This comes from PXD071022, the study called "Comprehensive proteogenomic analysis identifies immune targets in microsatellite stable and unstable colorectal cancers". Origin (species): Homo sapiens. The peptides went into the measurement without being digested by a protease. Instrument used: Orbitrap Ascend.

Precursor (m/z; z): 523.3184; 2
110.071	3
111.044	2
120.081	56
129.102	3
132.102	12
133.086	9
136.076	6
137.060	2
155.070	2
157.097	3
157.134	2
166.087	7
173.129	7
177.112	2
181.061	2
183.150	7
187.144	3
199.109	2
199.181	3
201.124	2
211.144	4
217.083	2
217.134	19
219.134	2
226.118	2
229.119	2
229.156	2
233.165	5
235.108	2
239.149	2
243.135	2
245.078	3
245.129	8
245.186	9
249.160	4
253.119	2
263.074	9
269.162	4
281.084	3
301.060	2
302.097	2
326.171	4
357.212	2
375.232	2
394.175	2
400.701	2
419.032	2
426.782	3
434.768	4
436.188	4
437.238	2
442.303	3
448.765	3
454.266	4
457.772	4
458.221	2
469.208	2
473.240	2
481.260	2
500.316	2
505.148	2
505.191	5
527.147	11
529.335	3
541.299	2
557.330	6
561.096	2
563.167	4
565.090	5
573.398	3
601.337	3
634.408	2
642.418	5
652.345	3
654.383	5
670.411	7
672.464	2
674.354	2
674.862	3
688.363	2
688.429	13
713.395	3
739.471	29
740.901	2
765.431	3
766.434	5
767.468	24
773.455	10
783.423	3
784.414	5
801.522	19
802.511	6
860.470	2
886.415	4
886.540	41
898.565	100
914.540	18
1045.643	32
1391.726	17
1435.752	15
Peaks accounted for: 898.565 is y8 | 120.081 is immonium F | 886.540 is a8 | 217.134 is a2 | 914.540 is b8 | 688.429 is y6 | 132.102 is y1 | 245.186 is y2 | 245.129 is b2 | 670.411 is y6-H2O | 183.150 is int PL-CO | 173.129 is int SL-CO | 654.383 is int PLDKSL | 326.171 is int PLD | 457.772 is b8++ | 454.266 is int PLDK | 211.144 is int PL | 448.765 is b8-H2O++ | 601.337 is b5 | 442.303 is int KSLL | 573.398 is y5 | 473.240 is b4 | 201.124 is int SL | 229.119 is int LD | 688.363 is b6 | 541.299 is int PLDKS | 357.212 is int LDK
Top hit: FPLDKSLLL
Chance of being right: 99%
Modified residues: none
Calculated mass: 1044.6219 Da
Error: +0.3 ppm
Cleavages seen: 8 of 8
Protein's organism: Homo sapiens
Observed mass: 1044.622 Da